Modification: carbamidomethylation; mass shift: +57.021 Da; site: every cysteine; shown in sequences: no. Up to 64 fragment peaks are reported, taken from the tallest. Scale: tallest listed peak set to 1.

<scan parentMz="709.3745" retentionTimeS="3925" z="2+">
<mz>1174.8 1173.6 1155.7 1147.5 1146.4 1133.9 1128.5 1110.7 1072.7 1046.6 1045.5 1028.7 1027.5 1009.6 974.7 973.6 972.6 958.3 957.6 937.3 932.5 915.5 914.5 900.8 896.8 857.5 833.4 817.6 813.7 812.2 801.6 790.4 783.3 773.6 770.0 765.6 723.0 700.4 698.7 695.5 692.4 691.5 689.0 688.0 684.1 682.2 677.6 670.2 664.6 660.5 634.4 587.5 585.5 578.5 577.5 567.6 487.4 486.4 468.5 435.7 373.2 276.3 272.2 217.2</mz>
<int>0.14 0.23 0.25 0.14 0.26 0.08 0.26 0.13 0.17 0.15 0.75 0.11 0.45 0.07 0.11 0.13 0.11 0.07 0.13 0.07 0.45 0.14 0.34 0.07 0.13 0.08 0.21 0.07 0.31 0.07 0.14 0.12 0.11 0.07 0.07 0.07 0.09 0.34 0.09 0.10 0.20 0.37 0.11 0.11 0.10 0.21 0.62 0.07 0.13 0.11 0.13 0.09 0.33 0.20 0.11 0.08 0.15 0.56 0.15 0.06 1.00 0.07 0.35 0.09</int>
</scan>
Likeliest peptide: MLTDGSDLVLTPR [firm, 99%]
PTMs: none
Theoretical neutral mass: 1416.7283 Da
Explained intensity: 58%
Backbone bonds with an ion: 9 of 12
From protein: Tol-Pal system protein TolB (tolB, B5ZNL9)
Residues the ladder does not order: M1-L2, G5-S6, P12-R13
Identified fragments: 272.2 y2, 373.2 y3, 486.4 y4, 585.5 y5, 698.7 y6, 813.7 y7, 957.6 y9, 1072.7 y10, 1173.6 y11, 587.5 y11²⁺, 833.4 b8, 932.5 b9, 1045.5 b10, 1146.4 b11, 567.6 y5-H2O, 914.5 b9-H2O, 1027.5 b10-H2O, 1128.5 b11-H2O, 217.2 a2, 700.4 parent-H2O²⁺, 487.4 y4+i, 915.5 b9-H2O+i, 1028.7 b10-H2O+i, 1046.6 b10+i, 1147.5 b11+i

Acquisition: Sample details: material: root nodule bacteroids. The digest was prepared with trypsin. Instrument = LTQ Orbitrap; fragmentation = CID. Fragment masses are of low resolution, good to about 0.5 m/z.